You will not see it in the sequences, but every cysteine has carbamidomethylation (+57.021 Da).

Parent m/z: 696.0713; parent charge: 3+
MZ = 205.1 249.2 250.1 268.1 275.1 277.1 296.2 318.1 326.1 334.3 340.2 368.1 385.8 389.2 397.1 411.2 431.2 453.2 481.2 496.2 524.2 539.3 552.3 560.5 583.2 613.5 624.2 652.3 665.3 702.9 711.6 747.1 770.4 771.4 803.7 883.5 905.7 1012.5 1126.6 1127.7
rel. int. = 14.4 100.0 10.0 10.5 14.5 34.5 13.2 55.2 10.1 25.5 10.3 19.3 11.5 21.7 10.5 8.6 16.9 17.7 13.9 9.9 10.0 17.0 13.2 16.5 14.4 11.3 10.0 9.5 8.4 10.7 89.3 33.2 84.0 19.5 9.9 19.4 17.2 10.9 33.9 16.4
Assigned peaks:
y(2) +KK	275.1
y(4) +GV	431.2
y(5) +E	560.5
y(7) +PI	770.4
y(7)^2	385.8
y(8) +L	883.5
y(9) +E	1012.5
y(10) +N	1126.6
y(11)^2 +V	613.5
y(13)^2 +PV	711.6
y(14)^2 +A	747.1
y(15)^2 +L	803.7
y(17)^2 +GF	905.7
b(2) +IY	277.1
b(3) +G	334.3
b(4) +F	481.2
b(6) +LA	665.3
a(2)	249.2
y(7)+i	771.4
y(10)+i	1127.7
ID: IYGFLAPVVNELPIEGVKK
Chance of being right: 0.99
Elemental formula: C100H160N22O26
Calculated monoisotopic mass: 2085.1874 Da
Precursor error: +2.2 ppm
Intensity explained: 66%
Bond coverage: 13 of 18
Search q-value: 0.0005
Protein's organism: Bacillus subtilis
Precursor neutral mass: 2085.192 Da
Peptide ends: one end was not made by the enzyme

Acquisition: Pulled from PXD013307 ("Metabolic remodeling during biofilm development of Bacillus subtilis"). The sample originates from Bacillus subtilis subsp. subtilis NCIB 3610 = ATCC 6051 = DSM 10. Experimental condition: strain: NCIB 3610; material: pellicle biofilm cells; time: 32 h. Proteolytic enzyme: trypsin. Peptide fragmentation: HCD. Low-resolution MS/MS; allow 0.5 m/z on fragment masses.